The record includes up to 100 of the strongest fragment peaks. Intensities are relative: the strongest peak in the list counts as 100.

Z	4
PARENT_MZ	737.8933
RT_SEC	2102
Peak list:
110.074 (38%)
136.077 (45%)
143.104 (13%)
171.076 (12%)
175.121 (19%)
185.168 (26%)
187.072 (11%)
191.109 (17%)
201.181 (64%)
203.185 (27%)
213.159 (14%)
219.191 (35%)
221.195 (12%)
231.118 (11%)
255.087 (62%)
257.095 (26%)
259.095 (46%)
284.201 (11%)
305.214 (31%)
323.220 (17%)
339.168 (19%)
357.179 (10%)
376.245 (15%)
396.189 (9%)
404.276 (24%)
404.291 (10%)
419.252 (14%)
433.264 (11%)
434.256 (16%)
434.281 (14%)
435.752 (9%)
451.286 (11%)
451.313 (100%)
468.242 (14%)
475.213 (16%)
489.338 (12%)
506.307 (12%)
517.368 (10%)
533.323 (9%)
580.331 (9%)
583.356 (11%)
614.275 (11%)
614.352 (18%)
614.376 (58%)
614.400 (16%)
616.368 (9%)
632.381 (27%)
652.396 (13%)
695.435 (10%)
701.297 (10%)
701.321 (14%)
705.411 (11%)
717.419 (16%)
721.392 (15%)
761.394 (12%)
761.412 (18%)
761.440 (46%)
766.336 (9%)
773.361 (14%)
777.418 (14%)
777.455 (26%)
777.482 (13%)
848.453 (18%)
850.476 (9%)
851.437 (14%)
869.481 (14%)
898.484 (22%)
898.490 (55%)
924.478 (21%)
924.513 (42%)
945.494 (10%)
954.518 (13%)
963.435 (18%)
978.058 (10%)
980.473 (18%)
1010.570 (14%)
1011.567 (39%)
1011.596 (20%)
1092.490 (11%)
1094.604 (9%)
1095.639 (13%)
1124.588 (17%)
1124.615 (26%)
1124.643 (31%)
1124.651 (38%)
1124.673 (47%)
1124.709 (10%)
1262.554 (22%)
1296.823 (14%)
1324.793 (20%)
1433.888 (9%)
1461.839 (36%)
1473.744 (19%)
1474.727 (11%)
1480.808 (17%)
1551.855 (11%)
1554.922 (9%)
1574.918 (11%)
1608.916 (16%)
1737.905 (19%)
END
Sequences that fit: {"[+304.2054]-VIDEHLIPSATAGESTVFYYK[+304.2054]": "very high, 99%"}
Formula: C122[13C]14H210N30[15N]2O40
Error: -11.9 ppm
Explained intensity: 34%
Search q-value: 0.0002
Protein's organism: Arachis hypogaea
Fragment matches:
| m/z | ion |
|---|---|
| 451.313 | y1 |
| 614.376 | y2 |
| 898.490 | b5 |
| 761.440 | b4 |
| 136.077 | imm. Y |
| 924.513 | y4 |
| 1011.567 | b6 |
| 1124.651 | b7 |
| 110.074 | imm. H |
| 1124.643 | y6 |
| 632.381 | b3 |
| 777.455 | y3 |
| 404.276 | b1 |
| 1737.905 | b14 |
| 1480.808 | b11 |
| 1608.916 | b13 |
| 434.281 | y1-NH3 |
| 869.481 | b14++ |
| 954.518 | b16-H2O++ |
| 1551.855 | b12 |
| 517.368 | b2 |
| 1094.604 | y17++ |

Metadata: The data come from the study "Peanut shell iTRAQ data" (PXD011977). The sample comes from Arachis hypogaea. Experimental condition: run type: fraction series; material: shell; extract: high-pH reversed-phase peptide fraction; itraq channels: mixed treatment conditions. enzyme=trypsin. Instrument | TripleTOF 5600.